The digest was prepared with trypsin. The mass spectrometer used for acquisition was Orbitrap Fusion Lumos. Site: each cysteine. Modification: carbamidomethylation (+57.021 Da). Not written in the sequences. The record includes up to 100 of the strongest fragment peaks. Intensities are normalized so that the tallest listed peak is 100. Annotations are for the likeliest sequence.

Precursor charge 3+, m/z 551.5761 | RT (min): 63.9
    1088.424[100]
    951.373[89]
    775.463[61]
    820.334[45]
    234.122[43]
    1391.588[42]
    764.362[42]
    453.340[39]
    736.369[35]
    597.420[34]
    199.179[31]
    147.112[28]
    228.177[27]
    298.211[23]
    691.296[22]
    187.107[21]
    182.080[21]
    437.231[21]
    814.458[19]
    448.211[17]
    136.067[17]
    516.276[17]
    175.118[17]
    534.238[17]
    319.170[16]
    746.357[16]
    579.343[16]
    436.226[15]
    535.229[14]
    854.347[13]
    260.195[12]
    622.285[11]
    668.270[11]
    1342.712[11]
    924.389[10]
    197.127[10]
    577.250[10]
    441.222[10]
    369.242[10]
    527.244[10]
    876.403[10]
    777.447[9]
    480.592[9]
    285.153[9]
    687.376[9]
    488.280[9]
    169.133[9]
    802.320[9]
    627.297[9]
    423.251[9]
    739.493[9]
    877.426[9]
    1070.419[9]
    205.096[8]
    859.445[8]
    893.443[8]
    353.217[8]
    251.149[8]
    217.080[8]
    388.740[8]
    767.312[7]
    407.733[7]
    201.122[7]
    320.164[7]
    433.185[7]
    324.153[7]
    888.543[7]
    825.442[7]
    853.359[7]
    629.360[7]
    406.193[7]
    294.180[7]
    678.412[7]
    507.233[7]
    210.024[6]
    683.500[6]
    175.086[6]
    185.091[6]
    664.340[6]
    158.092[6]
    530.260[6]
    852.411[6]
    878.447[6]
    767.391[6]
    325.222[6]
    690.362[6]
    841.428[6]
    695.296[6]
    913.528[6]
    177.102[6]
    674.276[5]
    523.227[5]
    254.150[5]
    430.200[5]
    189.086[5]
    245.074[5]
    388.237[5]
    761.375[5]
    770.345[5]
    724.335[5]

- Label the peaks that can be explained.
  175.118,y1
319.170,y3
448.211,y4
577.250,y5
691.296,y6
820.334,y7
951.373,y8
1088.424,y9
1391.588,y12
158.092,y1-NH3
430.200,y4-H2O
674.276,y6-NH3
802.320,y7-H2O
1070.419,y9-H2O
234.122,a2
441.222,internal-GFVH

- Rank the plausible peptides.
  NFGFVHMENEESGR (confident, 99%)
Likely interfering peptide: TDNKAPHLPVGVYIK, 3+, precursor 551.31. Ions: y1 147.112, b2 217.080, y2 260.195, y5 579.343, y6 678.412, b7 764.362, y7 775.463, y8 888.543